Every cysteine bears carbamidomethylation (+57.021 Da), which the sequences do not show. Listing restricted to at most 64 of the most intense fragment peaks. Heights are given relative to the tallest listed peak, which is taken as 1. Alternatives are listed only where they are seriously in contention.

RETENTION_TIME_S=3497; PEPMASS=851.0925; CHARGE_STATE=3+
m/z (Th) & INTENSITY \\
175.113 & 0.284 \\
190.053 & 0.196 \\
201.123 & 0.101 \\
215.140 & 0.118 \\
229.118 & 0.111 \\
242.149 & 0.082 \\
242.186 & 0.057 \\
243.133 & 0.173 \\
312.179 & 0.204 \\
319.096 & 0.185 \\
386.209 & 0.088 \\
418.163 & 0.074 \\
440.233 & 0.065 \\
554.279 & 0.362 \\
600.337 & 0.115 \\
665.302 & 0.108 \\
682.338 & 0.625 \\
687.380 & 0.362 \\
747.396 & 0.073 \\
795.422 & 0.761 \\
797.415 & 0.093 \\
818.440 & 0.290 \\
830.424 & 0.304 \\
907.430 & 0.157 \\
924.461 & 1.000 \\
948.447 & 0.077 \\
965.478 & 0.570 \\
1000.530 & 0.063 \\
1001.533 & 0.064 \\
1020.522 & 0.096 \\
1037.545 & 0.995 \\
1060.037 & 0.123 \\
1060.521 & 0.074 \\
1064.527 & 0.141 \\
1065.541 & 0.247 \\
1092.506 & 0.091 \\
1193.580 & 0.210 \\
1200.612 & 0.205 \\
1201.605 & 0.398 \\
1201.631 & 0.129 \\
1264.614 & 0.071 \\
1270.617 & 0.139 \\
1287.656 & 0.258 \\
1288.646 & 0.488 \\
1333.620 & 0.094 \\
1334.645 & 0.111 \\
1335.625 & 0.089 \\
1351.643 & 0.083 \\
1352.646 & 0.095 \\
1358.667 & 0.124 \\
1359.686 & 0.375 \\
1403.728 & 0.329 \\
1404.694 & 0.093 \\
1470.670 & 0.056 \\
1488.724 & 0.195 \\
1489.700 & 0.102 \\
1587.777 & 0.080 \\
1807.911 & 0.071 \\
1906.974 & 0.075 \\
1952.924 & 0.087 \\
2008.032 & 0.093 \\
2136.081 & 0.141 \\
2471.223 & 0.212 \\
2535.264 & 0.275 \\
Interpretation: KLQTEFAM[Oxidation]VEASYLELQNQHR (confident, 99%)
Formula: C111H175N31O36S
Theoretical neutral mass: 2550.2537 Da
Precursor mass error: +0.8 ppm
Explained intensity: 59%
Cleavages seen: 16 of 20
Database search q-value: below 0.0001
Protein match: EDE1 protein (SMACR_08160, A0A8S8ZCT8)
Position in protein: 612-632
Neutral mass: 2550.256 Da
Residues whose order the peaks leave open: K1-L2, Q3-E5, H20-R21
Marked peaks: 924.461 -> y7+ | 1037.545 -> y8+ | 795.422 -> y6+ | 682.338 -> y5+ | 965.478 -> b8+ | 554.279 -> y4+ | 818.440 -> b7+ | 1287.656 -> y10+ | 1193.580 -> b10+ | 1200.612 -> y9+ | 312.179 -> y2+ | 243.133 -> int LE | 907.430 -> y7-NH3+ | 1064.527 -> b9+ | 1270.617 -> y10-NH3+ | 1358.667 -> y11+ | 215.140 -> int LE-CO | 600.337 -> b5+ | 1334.645 -> b12-NH3+ | 229.118 -> int VE | 665.302 -> y5-NH3+ | 201.123 -> int VE-CO | 1020.522 -> y8-NH3+ | 1352.646 -> b12+ isotope | 1333.620 -> b12-H2O+ | 1351.643 -> b12+ | 242.149 -> int LQ | 948.447 -> b8-NH3+ | 747.396 -> b6+ | 1264.614 -> b11+ | 440.233 -> y3+ | 242.186 -> b2+ | 1470.670 -> y12-NH3+

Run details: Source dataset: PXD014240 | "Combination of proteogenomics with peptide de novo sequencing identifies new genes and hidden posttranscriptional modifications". The biological source of the sample is Sordaria macrospora. Proteins were proteolysed with trypsin.